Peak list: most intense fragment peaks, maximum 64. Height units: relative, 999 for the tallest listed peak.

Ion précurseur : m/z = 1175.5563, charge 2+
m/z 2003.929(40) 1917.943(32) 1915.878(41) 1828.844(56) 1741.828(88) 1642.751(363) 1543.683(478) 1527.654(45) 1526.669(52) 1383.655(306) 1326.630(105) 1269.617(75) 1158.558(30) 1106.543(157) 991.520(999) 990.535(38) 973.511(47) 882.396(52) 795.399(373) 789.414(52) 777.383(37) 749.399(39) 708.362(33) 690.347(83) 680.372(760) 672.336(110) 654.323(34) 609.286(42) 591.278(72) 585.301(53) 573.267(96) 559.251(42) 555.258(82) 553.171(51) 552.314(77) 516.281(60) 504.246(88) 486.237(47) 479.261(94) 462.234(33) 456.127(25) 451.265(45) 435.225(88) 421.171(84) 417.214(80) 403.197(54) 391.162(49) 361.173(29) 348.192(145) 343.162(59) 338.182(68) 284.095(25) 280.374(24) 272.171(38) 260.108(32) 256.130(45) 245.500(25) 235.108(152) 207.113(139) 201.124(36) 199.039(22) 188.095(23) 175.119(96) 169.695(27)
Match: SFLSSSVVC(+57.02)GGYDPVN(+0.98)GATLYR
Confidence in the match: very strong, 99%
Chemical formula: C103H156N26O35S | Explained intensity: 79% | Bond coverage: 18 of 21 | Protein match: proteasome endopeptidase complex (EHI_024470, C4M0I9) | Residues: 106-127 | Precursor neutral mass: 2349.098 Da | Stretches of unproven order: S1-F2, P14-V15, G17-A18
Assignments: [(175.119, "y(1)"), (201.124, "int. LS"), (207.113, "a(2)"), (235.108, "b(2)"), (260.108, "int. VC(+57.02)"), (338.182, "y(2)"), (343.162, "int. VN(+0.98)GA"), (348.192, "b(3)"), (361.173, "int. SSSV"), (417.214, "b(4)-H2O"), (435.225, "b(4)"), (451.265, "y(3)"), (504.246, "b(5)-H2O"), (552.314, "y(4)"), (591.278, "b(6)-H2O"), (609.286, "b(6)"), (680.372, "y(6)"), (690.347, "b(7)-H2O"), (708.362, "b(7)"), (777.383, "y(7)-H2O"), (789.414, "b(8)-H2O"), (795.399, "y(7)"), (973.511, "y(9)-H2O"), (991.520, "y(9)"), (1106.543, "y(10)"), (1269.617, "y(11)"), (1326.630, "y(12)"), (1383.655, "y(13)"), (1526.669, "y(14)-NH3"), (1543.683, "y(14)"), (1642.751, "y(15)"), (1741.828, "y(16)"), (1828.844, "y(17)"), (1915.878, "y(18)")]

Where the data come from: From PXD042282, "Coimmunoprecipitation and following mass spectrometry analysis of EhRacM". Sample origin: Entamoeba histolytica HM-1:IMSS. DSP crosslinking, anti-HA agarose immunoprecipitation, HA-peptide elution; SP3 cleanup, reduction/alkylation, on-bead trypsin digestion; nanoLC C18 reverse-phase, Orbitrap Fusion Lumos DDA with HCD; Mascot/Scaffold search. Sample conditions: strain: HM-1:IMSS; material: trophozoites; genotype: HA-EhRacM overexpression; treatment: DSP crosslinking; medium: BIS medium; extract: anti-HA co-immunoprecipitation eluate. Enzyme: trypsin. The peptides were measured on Orbitrap Fusion Lumos.